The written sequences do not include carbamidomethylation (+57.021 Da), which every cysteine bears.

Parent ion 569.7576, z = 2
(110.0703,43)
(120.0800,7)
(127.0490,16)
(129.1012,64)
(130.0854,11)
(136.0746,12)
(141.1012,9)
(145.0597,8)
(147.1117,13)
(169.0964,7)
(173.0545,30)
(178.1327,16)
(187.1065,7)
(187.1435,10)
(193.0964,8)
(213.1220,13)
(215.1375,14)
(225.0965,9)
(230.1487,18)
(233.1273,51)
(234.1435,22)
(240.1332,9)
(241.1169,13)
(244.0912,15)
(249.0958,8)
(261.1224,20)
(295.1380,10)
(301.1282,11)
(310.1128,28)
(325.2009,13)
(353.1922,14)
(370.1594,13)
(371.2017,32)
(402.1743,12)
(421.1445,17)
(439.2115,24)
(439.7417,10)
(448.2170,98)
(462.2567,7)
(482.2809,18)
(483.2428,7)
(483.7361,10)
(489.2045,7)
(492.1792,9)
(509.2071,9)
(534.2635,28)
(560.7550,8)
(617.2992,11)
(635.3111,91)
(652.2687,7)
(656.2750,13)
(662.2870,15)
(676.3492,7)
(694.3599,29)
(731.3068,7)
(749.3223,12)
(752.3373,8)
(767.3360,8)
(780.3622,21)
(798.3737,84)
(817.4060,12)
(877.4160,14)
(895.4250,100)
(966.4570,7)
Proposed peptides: {"GDAPYTYHSK": 0.99}
Modifications: none
Precursor mass error: -7.4 ppm
Intensity explained: 71%
Bonds covered: 8 of 9
Source protein: Secreted protein (Fjoh_4129, A5FCD1)
Organism: Flavobacterium johnsoniae
Measured neutral mass: 1137.501 Da
Order not shown by the fragments: G1-D2
Fragment annotation: imm. H 110.0703, y(1)-H2O 129.1012, y(1)-NH3 130.0854, imm. Y 136.0746, int(AP-CO) 141.1012, a(2) 145.0597, y(1) 147.1117, int(AP) 169.0964, b(2) 173.0545, int(HS) 225.0965, int(PY-CO) 233.1273, y(2) 234.1435, b(3) 244.0912, int(PY) 261.1224, int(YH) 301.1282, y(3)-H2O 353.1922, y(3) 371.2017, int(TYH) 402.1743, y(7)-H2O^2 439.2115, y(7)^2 448.2170, y(8)^2 483.7361, int(TYHS) 489.2045, y(4) 534.2635, parent-H2O^2 560.7550, y(5)-H2O 617.2992, y(5) 635.3111, int(PYTYH) 662.2870, int(PYTYHS) 749.3223, y(6)-H2O 780.3622, y(6) 798.3737, y(7)-H2O 877.4160, y(7) 895.4250, y(8) 966.4570

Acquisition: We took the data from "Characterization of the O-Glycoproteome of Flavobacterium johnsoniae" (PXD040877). Sample origin: Flavobacterium johnsoniae UW101. Sample details: strain: UW101; material: soluble fraction; extract: SDS-PAGE gel bands, trypsin digest. Enzyme used for proteolysis: trypsin. The experiment used Orbitrap Fusion Lumos as its mass spectrometer.